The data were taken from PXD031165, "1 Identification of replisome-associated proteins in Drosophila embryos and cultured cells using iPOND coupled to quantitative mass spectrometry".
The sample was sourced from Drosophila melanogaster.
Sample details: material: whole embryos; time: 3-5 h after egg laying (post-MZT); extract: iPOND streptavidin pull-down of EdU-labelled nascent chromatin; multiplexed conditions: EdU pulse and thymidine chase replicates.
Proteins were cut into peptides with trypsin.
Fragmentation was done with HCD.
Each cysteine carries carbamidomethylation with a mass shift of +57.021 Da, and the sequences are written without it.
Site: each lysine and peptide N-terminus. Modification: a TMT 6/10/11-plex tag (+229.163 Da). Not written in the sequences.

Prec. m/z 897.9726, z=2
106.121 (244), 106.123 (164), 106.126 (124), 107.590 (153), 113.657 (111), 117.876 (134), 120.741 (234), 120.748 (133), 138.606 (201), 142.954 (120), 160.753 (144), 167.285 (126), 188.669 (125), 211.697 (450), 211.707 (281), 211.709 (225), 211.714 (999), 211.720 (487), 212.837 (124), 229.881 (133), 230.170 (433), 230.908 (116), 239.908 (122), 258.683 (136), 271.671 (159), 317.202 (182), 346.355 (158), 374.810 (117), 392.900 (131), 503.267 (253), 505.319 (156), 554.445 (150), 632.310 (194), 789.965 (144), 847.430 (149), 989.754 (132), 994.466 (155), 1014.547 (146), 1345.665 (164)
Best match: SADEETITVDEK, 90%
Modifications: only the fixed ones
Molecular formula: C70[13C]8H129N15[15N]2O30
Theoretical neutral mass: 1793.9300 Da
Intensity explained: 15%
Bond coverage: 4 of 11
Neutral mass: 1793.931 Da
Order not shown by the fragments: A2-D3, E5-D10, E11-K12
Assignments: 505.319 is y2, 317.202 is b1, 503.267 is b3, 632.310 is b4, 230.170 is cleaved tag